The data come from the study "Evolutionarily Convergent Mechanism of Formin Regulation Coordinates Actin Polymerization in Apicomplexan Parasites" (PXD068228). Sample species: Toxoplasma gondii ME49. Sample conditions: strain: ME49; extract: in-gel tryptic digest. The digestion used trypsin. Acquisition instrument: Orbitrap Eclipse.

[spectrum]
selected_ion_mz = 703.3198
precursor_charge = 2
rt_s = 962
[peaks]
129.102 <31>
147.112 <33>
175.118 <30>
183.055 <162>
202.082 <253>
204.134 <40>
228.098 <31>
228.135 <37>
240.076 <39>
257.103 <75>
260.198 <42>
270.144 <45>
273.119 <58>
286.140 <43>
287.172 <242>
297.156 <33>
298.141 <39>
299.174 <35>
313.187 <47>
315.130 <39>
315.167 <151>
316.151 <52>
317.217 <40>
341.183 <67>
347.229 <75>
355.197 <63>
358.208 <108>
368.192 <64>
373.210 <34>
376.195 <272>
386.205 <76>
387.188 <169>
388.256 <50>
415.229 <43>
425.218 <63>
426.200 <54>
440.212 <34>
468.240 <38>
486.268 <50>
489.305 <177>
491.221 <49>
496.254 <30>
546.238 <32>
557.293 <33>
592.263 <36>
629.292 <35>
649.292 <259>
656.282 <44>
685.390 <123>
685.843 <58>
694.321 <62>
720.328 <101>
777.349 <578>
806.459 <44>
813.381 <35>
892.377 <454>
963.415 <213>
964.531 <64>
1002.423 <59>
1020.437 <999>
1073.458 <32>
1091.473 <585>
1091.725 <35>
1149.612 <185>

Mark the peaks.
y12 1020.44, y13 1091.47, y9 777.35, y10 892.38, y4 376.20, y7 649.29, b3 202.08, a4 287.17, y11 963.42, b4 315.17, a5 358.21, y8 720.33, b5 386.21, b5-H2O 368.19, b6-H2O 425.22, parent-H2O++ 694.32, y12-H2O 1002.42, y5 491.22, internal LAGA 313.19, internal AGAD 315.13, internal GGL 228.14, b8 629.29, internal GGLA 299.17, b4-H2O 297.16, y13++ 546.24, y13-H2O 1073.46, b7-H2O 496.25, y1 175.12

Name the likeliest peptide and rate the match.
SGGLAGADGAGTDGGSR (very high)

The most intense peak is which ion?
m/z 1020.437 is assigned as y12, that is, the last 12 residues (GADGAGTDGGSR), charge 1+.

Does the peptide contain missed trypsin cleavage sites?
No site was missed.

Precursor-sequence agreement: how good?
Error in ppm: +1.5 (calculated m/z 703.3188).

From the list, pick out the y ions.
y1, y4, y5, y7, y8, y9, y10, y11, y12 and y13.